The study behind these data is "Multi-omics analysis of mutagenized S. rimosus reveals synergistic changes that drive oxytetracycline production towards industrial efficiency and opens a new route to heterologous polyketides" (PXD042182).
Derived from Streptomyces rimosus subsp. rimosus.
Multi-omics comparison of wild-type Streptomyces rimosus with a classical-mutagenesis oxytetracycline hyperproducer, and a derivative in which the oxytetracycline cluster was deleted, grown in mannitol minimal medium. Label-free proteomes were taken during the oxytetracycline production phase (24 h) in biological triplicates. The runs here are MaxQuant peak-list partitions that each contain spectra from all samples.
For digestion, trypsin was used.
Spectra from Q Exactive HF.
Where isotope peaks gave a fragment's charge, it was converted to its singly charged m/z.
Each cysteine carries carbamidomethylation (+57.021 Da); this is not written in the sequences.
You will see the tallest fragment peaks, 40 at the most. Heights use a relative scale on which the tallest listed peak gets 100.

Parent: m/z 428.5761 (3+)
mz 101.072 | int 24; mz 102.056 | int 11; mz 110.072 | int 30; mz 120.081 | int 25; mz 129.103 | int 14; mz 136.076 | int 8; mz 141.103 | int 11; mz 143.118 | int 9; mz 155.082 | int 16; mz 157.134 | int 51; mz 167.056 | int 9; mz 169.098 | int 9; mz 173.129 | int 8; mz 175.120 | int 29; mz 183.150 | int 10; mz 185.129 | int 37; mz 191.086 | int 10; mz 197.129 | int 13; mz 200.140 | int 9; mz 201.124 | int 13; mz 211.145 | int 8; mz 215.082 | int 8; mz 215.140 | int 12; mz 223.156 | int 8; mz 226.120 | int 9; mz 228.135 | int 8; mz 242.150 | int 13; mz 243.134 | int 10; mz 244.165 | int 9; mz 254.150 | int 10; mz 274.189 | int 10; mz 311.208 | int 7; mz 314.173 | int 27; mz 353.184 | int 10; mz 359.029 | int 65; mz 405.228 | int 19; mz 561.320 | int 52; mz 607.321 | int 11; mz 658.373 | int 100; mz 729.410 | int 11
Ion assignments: 175.120 is y(1) +R, 274.189 is y(2) +V, 405.228 is y(3) +M, 561.320 is y(5) +GV, 658.373 is y(6) +P, 729.410 is y(7) +A, 185.129 is b(2) +AL, 314.173 is b(3) +E, 157.134 is a(2), 141.103 is int AP-CO, 155.082 is int PG, 169.098 is int AP, 215.140 is int LE-CO, 226.120 is int APG, 242.150 is int LQ, 243.134 is int LE, 254.150 is int PGV, 101.072 is Q immonium, 102.056 is E immonium
Best candidate: ALELQAPGVMVR
Reliability: 99%
Not ruled out: n/a
Modified residues: none
Formula: C56H98N16O16S
Theoretical neutral mass: 1282.7067 Da
Precursor mass error: -0.2 ppm
Share of listed intensity explained: 61%
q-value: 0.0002
Protein's organism: Streptomyces rimosus
Neutral mass: 1282.706 Da